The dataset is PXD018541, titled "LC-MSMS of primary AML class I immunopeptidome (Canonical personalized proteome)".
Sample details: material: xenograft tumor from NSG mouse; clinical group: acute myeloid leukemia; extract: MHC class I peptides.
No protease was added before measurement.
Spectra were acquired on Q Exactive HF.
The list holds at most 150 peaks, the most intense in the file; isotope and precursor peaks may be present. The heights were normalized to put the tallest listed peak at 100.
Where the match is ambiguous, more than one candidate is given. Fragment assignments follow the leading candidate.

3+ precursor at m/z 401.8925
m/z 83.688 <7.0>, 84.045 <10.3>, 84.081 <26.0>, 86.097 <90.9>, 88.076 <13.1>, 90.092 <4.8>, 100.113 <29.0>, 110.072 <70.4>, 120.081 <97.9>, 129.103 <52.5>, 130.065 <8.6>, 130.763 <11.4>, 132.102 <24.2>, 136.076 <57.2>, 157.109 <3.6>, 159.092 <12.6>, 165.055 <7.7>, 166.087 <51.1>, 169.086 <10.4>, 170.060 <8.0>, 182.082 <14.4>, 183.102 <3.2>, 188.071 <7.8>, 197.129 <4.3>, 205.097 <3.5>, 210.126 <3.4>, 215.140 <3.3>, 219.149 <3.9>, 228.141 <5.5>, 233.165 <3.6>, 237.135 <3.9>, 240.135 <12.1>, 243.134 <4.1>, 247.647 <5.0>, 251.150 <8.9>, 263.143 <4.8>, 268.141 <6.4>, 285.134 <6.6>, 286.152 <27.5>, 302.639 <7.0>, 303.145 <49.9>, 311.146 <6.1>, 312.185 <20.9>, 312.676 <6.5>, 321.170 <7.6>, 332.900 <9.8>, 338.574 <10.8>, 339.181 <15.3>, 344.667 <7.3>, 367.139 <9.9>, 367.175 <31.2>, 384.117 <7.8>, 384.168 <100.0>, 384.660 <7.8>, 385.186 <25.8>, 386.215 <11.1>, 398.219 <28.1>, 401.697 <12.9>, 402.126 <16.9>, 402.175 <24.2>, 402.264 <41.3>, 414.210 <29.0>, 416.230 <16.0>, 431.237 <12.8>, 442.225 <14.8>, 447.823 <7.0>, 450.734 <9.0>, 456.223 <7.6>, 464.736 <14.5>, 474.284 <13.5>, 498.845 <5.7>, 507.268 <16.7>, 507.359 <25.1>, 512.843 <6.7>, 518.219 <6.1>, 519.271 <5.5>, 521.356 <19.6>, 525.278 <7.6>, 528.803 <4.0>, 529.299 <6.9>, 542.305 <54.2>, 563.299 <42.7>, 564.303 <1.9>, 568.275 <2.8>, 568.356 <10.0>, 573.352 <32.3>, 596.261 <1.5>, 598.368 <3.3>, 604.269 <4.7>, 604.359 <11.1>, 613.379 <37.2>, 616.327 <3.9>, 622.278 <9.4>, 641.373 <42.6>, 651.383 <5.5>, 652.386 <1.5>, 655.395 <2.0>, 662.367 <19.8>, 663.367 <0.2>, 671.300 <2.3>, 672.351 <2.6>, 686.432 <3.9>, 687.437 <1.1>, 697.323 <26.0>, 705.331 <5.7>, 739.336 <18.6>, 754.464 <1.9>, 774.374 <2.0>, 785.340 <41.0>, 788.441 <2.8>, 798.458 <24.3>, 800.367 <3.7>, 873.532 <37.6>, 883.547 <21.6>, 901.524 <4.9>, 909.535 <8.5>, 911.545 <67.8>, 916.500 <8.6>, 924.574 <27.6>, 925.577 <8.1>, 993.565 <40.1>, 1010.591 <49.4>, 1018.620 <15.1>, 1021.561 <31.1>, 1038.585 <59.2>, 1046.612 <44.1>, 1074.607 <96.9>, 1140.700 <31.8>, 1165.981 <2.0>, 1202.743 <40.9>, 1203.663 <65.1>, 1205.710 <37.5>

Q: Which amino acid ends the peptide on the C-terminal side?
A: Phenylalanine (F).

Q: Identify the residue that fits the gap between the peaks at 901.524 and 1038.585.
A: A difference of 137.061 is observed; it matches histidine (H), residue mass 137.059.

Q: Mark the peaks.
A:
y1 +F	166.087
y2 +H	303.145
y3 +L	416.230
y4 +F	563.299
y5 +V	662.367
b2 +RE	286.152
b3 +Q	414.210
b4 +K	542.305
b5 +V	641.373
b6 +F	788.441
b7 +L	901.524
b8 +H	1038.585
y2-H2O	285.134
y3-H2O	398.219
b2-H2O	268.141
b4-NH3	525.278
b4-NH3++	263.143
b5-H2O++	312.185
b5-NH3++	312.676
b8-NH3	1021.561
a3	386.215
a5	613.379
a7	873.532
a8	1010.591
prec	1203.663
Imm-E-H2O	84.045
Imm-K-NH3	84.081
Imm-L/I	86.097
Imm-H	110.072
Imm-F	120.081
y4 isotope	564.303
y5 isotope	663.367

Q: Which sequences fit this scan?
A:
#1 REQKVFLHF (confidence 99%)

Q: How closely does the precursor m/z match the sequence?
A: Theoretical m/z = 401.8926, thus error = -0.3 ppm.

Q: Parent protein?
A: Phosphatidylinositol 3,4,5-trisphosphate 5-phosphatase 1 (INPP5D, Q92835), residues 625 to 633.

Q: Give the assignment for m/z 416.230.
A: Ion: y3. m/z: 416.230. Corresponds to the last 3 residues (LHF), charge 1+.